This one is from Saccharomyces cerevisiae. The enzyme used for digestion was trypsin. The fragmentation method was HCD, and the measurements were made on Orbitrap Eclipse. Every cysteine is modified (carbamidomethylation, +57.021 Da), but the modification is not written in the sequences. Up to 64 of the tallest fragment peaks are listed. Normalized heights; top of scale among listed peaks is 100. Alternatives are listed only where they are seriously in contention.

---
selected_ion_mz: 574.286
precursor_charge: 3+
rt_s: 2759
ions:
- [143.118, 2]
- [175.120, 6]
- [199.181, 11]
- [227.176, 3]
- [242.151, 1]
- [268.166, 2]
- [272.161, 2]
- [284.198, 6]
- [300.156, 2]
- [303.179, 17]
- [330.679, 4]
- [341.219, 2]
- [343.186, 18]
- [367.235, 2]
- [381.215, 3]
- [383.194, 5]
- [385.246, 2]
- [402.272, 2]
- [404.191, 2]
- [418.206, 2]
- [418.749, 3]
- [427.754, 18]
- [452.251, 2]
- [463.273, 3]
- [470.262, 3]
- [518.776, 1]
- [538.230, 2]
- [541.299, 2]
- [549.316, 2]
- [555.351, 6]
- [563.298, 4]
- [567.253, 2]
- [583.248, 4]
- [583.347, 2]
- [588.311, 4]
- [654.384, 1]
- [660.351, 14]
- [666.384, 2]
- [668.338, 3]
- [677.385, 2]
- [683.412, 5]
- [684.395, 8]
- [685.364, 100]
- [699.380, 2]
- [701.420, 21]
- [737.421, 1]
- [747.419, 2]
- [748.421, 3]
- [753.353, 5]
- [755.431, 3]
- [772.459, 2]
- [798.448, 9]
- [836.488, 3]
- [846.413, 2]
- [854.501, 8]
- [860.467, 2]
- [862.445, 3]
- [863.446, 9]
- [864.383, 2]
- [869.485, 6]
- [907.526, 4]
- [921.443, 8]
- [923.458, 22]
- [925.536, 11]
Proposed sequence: EEFQQQASLPSMK[+42.0106]R, high
Theoretical neutral mass: 1719.8250 Da
Share of listed intensity explained: 9%
Cleavages seen: 4 of 13
Protein: Trehalose synthase complex regulatory subunit TPS3 (TPS3, P38426)
Neutral mass: 1719.836 Da
Peaks accounted for: 175.120 is y1 +R, 563.298 is y4 +SMK[+42.0106], 660.351 is y5 +P, 330.679 is y5 2+, 860.467 is y7 +SL, 755.431 is y6-H2O, 143.118 is immonium K(ac)